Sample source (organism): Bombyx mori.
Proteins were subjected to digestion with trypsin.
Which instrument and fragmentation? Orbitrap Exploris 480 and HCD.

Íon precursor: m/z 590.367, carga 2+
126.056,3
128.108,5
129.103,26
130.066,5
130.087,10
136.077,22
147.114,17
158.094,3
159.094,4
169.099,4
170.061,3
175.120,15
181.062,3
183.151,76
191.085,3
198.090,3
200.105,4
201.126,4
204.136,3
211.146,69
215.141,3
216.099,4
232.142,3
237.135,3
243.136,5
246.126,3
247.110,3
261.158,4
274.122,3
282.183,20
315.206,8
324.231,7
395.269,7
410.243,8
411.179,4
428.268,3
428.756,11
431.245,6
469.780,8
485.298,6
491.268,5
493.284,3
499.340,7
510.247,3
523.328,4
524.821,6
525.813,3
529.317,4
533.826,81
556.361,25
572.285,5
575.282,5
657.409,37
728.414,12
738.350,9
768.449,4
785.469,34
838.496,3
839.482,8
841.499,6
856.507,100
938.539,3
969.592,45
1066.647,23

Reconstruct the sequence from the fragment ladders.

At charge 2+, a precursor m/z of 590.367 gives a neutral mass of 1178.719 Da.

Starting from water plus a proton (19.018), the y series reads from the C-terminus:
y1 147.114: +128.096 = K
y 499.340: +352.226 = an unassigned stretch
y 556.361: +57.021 = G
y 657.409: +101.048 = T
y 785.469: +128.060 = Q
y 856.507: +71.038 = A
y 969.592: +113.085 = L/I
y 1066.647: +97.055 = P
Delta mass, final y ion to intact peptide (MH+): 113.08 = L/I

b series (read from the N-terminus; start 1.007, a proton):
b2 211.146: +210.139 = a mass that would fit L/I + P
b3 324.231: +113.085 = L/I
b4 395.269: +71.038 = A
b5 523.328: +128.059 = Q

Result: LPLAQTG{352.226}K, incomplete where a mass is shown. Leu and Ile weigh the same, so both are written L.

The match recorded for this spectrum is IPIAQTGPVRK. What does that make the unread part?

Gap 352.226 -> PVR (352.222)
The whole peptide comes to 1178.714 Da, against 1178.719 measured.

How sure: 0.99
Fragment assignments: y1-H2O (129.103); y1-NH3 (130.087); y1 (147.114); a2 (183.151); internal AQ (200.105); b2 (211.146); internal PIA (282.183); b3 (324.231); b4 (395.269); internal PIAQ (410.243); y8^2+ (428.756); y9^2+ (485.298); y4 (499.340); b5 (523.328); y10-H2O^2+ (524.821); y10^2+ (533.826); y5 (556.361); y6 (657.409); y7-NH3 (768.449); y7 (785.469); y8-H2O (838.496); y8-NH3 (839.482); y8 (856.507); y9 (969.592); y10 (1066.647)